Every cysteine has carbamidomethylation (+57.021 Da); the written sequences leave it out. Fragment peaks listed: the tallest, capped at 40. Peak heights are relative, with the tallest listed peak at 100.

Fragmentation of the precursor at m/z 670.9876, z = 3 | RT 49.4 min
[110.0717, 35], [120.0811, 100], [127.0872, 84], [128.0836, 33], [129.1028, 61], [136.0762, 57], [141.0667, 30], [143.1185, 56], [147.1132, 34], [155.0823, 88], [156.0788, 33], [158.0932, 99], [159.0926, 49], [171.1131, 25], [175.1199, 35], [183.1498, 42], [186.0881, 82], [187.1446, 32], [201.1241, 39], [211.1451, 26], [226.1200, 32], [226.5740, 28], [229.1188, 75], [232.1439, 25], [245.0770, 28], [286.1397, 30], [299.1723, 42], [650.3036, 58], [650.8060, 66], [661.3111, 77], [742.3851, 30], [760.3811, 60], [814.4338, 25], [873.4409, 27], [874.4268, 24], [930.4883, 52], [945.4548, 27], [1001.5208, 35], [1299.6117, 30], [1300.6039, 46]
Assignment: NALGIDEPDAAAMHMEIGR, possible, 60%
Neutral mass: 2009.941 Da
Ions assigned: 158.09 (a2) | 186.09 (b2) | 299.17 (b3) | 110.07 (Imm-H) | 175.12 (y1) | 232.14 (y2)

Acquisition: The biological material was derived from Arabidopsis thaliana. Experimental condition: strain: Col-0; genotype: wild type; treatment: 15N metabolic labelling. Proteolysis: trypsin. Spectra were recorded on Orbitrap Exploris 240 using HCD fragmentation.